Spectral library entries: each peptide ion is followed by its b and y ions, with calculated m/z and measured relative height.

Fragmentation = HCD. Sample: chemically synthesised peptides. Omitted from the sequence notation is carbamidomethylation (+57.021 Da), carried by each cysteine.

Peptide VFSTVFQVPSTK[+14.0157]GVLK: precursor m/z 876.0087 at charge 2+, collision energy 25
147.113(3) "y1" | 247.144(3) "b2" | 260.197(6) "y2" | 435.224(5) "b4" | 534.292(13) "b5" | 609.366(11) "y11(2+)" | 658.900(6) "y12(2+)" | 709.424(12) "y13(2+)"
752.940(24) "y14(2+)" | 809.419(11) "b7" | 826.475(6) "y15(2+)" | 843.530(100) "y8" | 908.488(19) "b8" | 942.598(30) "y9" | 1070.657(24) "y10" | 1217.725(60) "y11"
1316.794(11) "y12" | 1491.821(5) "b14"

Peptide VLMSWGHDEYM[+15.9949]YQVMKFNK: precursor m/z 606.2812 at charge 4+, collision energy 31
131.081(3) "y2(2+)" | 147.113(27) "y1" | 213.160(100) "b2" | 261.156(22) "y2" | 383.718(3) "y6(2+)" | 408.224(39) "y3" | 529.279(11) "y8(2+)" | 536.319(29) "y4"
602.604(6) "y14(3+)" | 602.796(4) "y9(2+)" | 617.312(4) "b5" | 664.631(5) "y15(3+)" | 667.360(47) "y5" | 672.300(11) "b16(3+)" | 693.641(38) "y16(3+)" | 737.322(37) "y17(3+)"
766.428(56) "y6" | 775.016(12) "y18(3+)" | 874.892(12) "y13(2+)" | 894.487(22) "y7" | 903.403(28) "y14(2+)" | 996.443(11) "y15(2+)" | 1039.959(16) "y16(2+)" | 1057.550(17) "y8"

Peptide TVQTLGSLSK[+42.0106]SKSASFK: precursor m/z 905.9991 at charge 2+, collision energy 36
147.113(15) "y1" | 201.123(33) "b2" | 329.182(32) "b3" | 381.213(15) "y3" | 430.230(18) "b4" | 539.282(13) "y5" | 667.377(18) "y6" | 754.409(31) "y7"
924.515(12) "y8" | 1011.547(55) "y9" | 1124.631(29) "y10" | 1211.663(28) "y11" | 1268.684(100) "y12" | 1381.769(29) "y13" | 1482.816(17) "y14"

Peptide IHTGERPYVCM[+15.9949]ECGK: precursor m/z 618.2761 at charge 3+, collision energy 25
147.113(3) "y1" | 204.134(3) "y2" | 251.150(37) "b2" | 352.198(4) "b3" | 364.165(3) "y3" | 751.315(17) "y12(2+)" | 801.839(100) "y13(2+)" | 870.369(4) "y14(2+)"

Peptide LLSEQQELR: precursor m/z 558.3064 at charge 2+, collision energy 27
175.119(4) "y1" | 227.175(29) "b2" | 288.203(5) "y2" | 314.207(4) "b3" | 337.185(2) "y5(2+)" | 417.246(4) "y3" | 445.222(10) "y7(2+)" | 501.764(9) "y8(2+)"
545.304(9) "y4" | 571.309(1) "b5" | 673.363(13) "y5" | 802.405(11) "y6" | 889.437(100) "y7" | 1002.521(7) "y8"

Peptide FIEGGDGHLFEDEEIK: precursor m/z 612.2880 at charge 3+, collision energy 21
260.197(2) "y2" | 261.160(23) "b2" | 390.202(4) "b3" | 608.796(2) "y10(2+)" | 694.820(3) "y12(2+)" | 723.331(21) "y13(2+)" | 787.852(100) "y14(2+)" | 844.394(6) "y15(2+)"
909.420(1) "y7"

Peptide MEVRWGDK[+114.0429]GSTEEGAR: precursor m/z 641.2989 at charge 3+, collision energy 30
175.119(10) "y1" | 246.156(2) "y2" | 261.090(43) "b2" | 303.178(20) "y3" | 331.659(3) "y6(2+)" | 360.159(5) "b3" | 432.220(25) "y4" | 437.697(3) "b7(2+)"
516.260(24) "b4" | 524.755(17) "y9(2+)" | 558.766(13) "b8(2+)" | 561.263(34) "y5" | 582.268(4) "y10(2+)" | 587.277(7) "b9(2+)" | 610.779(3) "y11(2+)" | 630.793(4) "b10(2+)"
662.310(52) "y6" | 702.339(11) "b5" | 703.818(6) "y12(2+)" | 745.838(3) "b12(2+)" | 749.342(43) "y7" | 759.361(11) "b6" | 781.869(30) "y13(2+)" | 806.364(89) "y8"
831.403(100) "y14(2+)" | 874.388(44) "b7" | 895.924(77) "y15(2+)" | 1048.502(7) "y9" | 1116.526(5) "b8"